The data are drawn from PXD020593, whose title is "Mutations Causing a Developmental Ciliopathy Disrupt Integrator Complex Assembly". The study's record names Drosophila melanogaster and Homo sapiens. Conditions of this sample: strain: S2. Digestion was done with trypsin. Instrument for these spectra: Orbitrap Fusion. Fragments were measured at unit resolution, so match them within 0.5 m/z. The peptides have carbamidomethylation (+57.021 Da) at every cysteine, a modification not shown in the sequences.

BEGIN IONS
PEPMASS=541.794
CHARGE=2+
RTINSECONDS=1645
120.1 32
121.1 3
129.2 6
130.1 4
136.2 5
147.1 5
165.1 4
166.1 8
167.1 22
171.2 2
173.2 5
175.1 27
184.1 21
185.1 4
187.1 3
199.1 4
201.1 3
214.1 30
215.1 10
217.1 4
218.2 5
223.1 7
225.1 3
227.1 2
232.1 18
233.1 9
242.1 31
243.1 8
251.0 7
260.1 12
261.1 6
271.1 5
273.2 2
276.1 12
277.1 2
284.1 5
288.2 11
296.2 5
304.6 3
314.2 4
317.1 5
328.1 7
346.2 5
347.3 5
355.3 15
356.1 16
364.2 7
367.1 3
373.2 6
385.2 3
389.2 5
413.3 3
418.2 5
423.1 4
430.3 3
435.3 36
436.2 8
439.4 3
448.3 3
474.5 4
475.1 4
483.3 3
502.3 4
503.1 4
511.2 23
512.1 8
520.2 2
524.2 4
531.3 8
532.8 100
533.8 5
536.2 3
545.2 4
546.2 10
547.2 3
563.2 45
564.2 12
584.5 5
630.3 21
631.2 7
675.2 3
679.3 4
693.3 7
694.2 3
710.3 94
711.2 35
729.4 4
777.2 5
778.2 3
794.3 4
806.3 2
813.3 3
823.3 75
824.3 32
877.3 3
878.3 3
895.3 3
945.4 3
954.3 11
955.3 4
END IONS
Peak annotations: 175.1: y1 +R | 288.2: y2 +I | 435.3: y3 +F | 563.2: y4 +Q | 710.3: y5 +F | 823.3: y6 +I | 954.3: y7 +M | 260.1: b2 +QM | 373.2: b3 +I | 520.2: b4 +F | 271.1: y2-NH3 | 418.2: y3-NH3 | 546.2: y4-NH3 | 242.1: b2-H2O | 355.3: b3-H2O | 356.1: b3-NH3 | 502.3: b4-H2O | 630.3: b5-H2O | 777.2: b6-H2O | 232.1: a2 | 532.8: precursor-H2O++ | 120.1: imm. F | 436.2: y3 isotope | 547.2: y4-NH3 isotope | 564.2: y4 isotope | 711.2: y5 isotope | 824.3: y6 isotope | 955.3: y7 isotope
Best match: QMIFQFIR
ID confidence: 99%
Theoretical neutral mass: 1081.5743 Da
Cleavages seen: 7 of 7
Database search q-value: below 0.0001
Stretches of unproven order: none